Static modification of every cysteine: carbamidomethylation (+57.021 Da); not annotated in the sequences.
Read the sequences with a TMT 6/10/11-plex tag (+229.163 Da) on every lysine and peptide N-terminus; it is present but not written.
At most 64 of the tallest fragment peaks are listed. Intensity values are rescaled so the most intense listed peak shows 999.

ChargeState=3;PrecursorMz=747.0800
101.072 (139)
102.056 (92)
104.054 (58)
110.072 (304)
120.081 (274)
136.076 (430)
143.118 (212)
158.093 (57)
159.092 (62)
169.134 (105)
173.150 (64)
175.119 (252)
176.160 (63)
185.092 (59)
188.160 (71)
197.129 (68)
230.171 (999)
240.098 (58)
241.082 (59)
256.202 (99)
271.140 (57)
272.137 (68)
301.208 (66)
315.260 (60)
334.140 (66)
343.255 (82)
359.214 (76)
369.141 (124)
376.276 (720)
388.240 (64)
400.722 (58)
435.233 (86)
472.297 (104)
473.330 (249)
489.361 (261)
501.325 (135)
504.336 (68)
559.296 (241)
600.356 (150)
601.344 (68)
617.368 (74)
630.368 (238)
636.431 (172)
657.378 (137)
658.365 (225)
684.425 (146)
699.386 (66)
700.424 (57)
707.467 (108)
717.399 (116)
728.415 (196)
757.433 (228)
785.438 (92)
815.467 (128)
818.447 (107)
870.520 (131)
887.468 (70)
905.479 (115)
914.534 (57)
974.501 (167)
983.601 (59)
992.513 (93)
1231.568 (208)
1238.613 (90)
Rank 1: ASIESTSSYTLLVVGNVNR, probability 99%
Monoisotopic mass: 2238.2059 Da; Mass error: +5.5 ppm; Matched intensity: 47%; From protein: Titin (Ttn, A2ASS6); Residues whose order the peaks leave open: Y9-T10, G15-N18
Fragment ions:
175.119 → y1
559.296 → y5
658.365 → y6
757.433 → y7
870.520 → y8
983.601 → y9
301.208 → b1
388.240 → b2
501.325 → b3
630.368 → b4
717.399 → b5
818.447 → b6
905.479 → b7
992.513 → b8
158.093 → y1-NH3
272.137 → y2-NH3
699.386 → b5-H2O
887.468 → b7-H2O
974.501 → b8-H2O
1238.613 → b10-H2O
473.330 → a3
271.140 → internal VGN
102.056 → immonium E
136.076 → immonium Y
230.171 → whole tag

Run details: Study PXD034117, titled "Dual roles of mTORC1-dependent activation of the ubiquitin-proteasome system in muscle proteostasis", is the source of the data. The material is from Mus musculus. Conditions of this sample: material: skeletal muscle. Digest: trypsin. For these measurements the instrument was Q Exactive HF.